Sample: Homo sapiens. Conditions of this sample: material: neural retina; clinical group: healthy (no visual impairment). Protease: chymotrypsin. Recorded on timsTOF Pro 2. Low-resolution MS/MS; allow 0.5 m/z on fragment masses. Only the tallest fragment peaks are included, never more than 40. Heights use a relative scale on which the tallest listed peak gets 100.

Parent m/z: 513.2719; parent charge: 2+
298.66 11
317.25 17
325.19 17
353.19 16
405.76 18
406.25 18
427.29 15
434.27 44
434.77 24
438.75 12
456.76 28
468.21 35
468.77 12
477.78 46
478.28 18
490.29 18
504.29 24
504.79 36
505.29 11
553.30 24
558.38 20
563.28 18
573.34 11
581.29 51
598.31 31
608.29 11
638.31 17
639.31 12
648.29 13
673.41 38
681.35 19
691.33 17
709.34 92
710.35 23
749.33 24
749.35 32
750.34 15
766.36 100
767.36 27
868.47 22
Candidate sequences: {"ASGHDLQGKL": "99%"}
Modified residues: none
Calculated mass: 1024.5302 Da
Precursor mass error: -0.9 ppm
From protein: NADH dehydrogenase [ubiquinone] 1 alpha subcomplex subunit 7 (NDUFA7, O95182)
Protein's organism: Homo sapiens
Fragment matches: 317.25: y3 | 325.19: a4 | 353.19: b4 | 405.76: y7^2 | 427.29: y4-18 | 434.27: y8^2 | 468.21: b5 | 477.78: y9^2 | 504.29: p-18^2 | 553.30: a6 | 558.38: y5 | 563.28: b6-18 | 581.29: b6 | 673.41: y6 | 681.35: a7 | 691.33: b7-18 | 709.34: b7 | 710.35: b7 iso1 | 749.35: b8-17 | 750.34: b8-17 iso1 | 766.36: b8 | 767.36: b8 iso1